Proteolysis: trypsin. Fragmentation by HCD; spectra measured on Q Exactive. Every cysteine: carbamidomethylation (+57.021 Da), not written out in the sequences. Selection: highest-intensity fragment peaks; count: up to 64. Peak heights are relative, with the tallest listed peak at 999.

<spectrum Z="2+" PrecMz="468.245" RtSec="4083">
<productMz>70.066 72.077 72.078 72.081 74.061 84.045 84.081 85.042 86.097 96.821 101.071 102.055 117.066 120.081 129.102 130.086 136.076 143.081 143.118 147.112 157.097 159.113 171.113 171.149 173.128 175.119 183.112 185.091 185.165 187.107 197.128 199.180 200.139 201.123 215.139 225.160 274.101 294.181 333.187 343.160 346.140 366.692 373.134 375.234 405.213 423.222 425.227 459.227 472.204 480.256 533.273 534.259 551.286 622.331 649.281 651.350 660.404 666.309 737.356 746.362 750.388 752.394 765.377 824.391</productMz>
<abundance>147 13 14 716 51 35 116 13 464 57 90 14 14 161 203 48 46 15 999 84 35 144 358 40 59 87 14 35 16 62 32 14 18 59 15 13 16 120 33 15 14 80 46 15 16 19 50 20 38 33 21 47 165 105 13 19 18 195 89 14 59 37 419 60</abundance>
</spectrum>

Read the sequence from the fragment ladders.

The neutral mass calculated from the precursor m/z 468.245 and charge 2+ is 934.475 Da.

y series (read from the C-terminus; start 19.018, water plus a proton):
y1 147.112: +128.094 = K
y2 294.181: +147.069 = F
y3 423.222: +129.041 = E
y4 551.286: +128.064 = Q
y5 666.309: +115.023 = D
y6 765.377: +99.068 = V
From the final y ion to the full peptide (MH+): 170.11 = a gap consistent with A + V, or G + L/I

These singly charged ions give only part of the sequence: [170.11]VDQEFK.

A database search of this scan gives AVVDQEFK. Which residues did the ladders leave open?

Gap 170.11 -> AV (170.106)
Its calculated mass is 934.476 Da, and the precursor gives 934.475.

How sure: 99%
What each peak is: imm V = 72.081 | imm E-H2O = 84.045 | imm K-NH3 = 84.081 | imm Q = 101.071 | imm E = 102.055 | imm F = 120.081 | y(1)-H2O = 129.102 | y(1)-NH3 = 130.086 | a(2) = 143.118 | y(1) = 147.112 | b(2) = 171.113 | y(2) = 294.181 | internal VDQ = 343.160 | internal DQE = 373.134 | y(3)-H2O = 405.213 | y(3) = 423.222 | internal VDQE = 472.204 | y(4)-H2O = 533.273 | y(4)-NH3 = 534.259 | y(4) = 551.286 | y(5)-NH3 = 649.281 | y(5) = 666.309 | y(6) = 765.377